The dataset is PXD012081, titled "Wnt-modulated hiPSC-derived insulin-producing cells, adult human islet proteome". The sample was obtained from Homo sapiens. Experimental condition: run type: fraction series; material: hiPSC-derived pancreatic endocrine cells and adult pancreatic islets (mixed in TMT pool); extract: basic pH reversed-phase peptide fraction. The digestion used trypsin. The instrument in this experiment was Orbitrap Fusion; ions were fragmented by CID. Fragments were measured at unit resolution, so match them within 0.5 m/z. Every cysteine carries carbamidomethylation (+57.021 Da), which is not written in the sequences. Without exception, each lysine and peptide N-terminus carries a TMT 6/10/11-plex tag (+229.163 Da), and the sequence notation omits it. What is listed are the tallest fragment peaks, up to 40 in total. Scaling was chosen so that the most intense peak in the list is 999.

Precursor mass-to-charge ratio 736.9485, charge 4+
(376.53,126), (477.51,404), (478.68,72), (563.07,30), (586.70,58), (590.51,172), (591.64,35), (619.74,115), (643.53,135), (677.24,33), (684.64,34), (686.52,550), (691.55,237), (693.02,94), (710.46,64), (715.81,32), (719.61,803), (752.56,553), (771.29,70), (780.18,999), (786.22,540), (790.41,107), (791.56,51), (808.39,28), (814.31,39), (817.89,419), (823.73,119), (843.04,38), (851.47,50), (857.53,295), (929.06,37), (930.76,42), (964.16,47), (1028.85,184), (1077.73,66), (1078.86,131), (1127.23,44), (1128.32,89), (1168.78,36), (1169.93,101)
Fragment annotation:
376.53	y1
477.51	y2
478.68	y2 13C
590.51	y3
591.64	y3 13C
619.74	b11³⁺
643.53	b12³⁺
691.55	y4
752.56	b15³⁺
786.22	b16³⁺
790.41	y5
791.56	y5 13C
823.73	b17³⁺
857.53	b4-NH3 or b18³⁺
964.16	b12²⁺
1028.85	b13²⁺
Top hit: KAESPVKEEAVAEVVTITK
P(correct): 99%
Calculated monoisotopic mass: 2943.7668 Da
Precursor error: -0.6 ppm
Share of listed intensity explained: 45%
Bonds covered: 8 of 18
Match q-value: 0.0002
Protein match: Neurofilament medium polypeptide (NEFM, P07197)
Location: 733-751
Protein's organism: Homo sapiens
Measured neutral mass: 2943.765 Da
Residues the ladder does not order: K1-V11